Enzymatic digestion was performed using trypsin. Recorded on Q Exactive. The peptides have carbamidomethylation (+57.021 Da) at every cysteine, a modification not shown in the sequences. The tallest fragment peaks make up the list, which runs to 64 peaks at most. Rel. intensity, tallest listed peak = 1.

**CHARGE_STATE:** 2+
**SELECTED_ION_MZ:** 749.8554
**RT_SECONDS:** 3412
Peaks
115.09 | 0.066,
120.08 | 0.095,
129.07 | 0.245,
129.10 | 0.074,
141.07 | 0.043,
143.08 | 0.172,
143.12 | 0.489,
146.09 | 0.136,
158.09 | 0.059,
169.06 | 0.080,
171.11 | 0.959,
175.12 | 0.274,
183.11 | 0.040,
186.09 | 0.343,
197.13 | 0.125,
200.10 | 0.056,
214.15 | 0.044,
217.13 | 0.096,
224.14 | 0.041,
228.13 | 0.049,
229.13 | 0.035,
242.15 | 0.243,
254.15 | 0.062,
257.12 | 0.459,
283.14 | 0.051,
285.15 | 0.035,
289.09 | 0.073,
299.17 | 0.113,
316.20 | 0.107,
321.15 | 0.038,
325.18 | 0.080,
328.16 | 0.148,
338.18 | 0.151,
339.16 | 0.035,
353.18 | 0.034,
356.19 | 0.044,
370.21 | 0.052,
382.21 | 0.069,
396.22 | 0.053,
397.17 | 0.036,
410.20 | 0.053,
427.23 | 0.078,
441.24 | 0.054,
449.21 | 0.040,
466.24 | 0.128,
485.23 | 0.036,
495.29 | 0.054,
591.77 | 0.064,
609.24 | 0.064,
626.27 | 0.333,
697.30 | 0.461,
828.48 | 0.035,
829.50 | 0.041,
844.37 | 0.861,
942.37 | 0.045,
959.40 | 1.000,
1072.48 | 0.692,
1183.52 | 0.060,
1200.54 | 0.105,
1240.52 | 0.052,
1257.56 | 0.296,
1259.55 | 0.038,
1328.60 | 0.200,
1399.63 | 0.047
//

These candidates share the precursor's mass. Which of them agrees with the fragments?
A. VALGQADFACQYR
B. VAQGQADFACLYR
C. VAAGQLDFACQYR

It's C: VAAGQLDFACQYR. Match counts for b and y ions: 10 for A, 8 for B and 16 for C.

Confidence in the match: firm
What each peak is:
  959.40 y7
  171.11 b2
  844.37 y6
  1072.48 y8
  143.12 a2
  697.30 y5
  257.12 internal AGQ
  186.09 internal GQ
  626.27 y4
  1257.56 y10
  175.12 y1
  129.07 internal AG
  242.15 b3
  1328.60 y11
  143.08 internal AA
  338.18 y2
  328.16 internal AAGQ
  466.24 y3
  299.17 b4
  1200.54 y9
  120.08 imm(F)
  427.23 b5
  289.09 internal CQ
  115.09 internal AA-CO
  591.77 y9-H2O 2+
  609.24 y4-NH3
  1183.52 y9-NH3
  158.09 y1-NH3
  200.10 internal AAG
  410.20 b5-NH3
  370.21 internal AGQL
  1240.52 y10-NH3
  1399.63 y12
  942.37 y7-NH3
  214.15 a3
  224.14 b3-H2O
  449.21 y3-NH3
  321.15 y2-NH3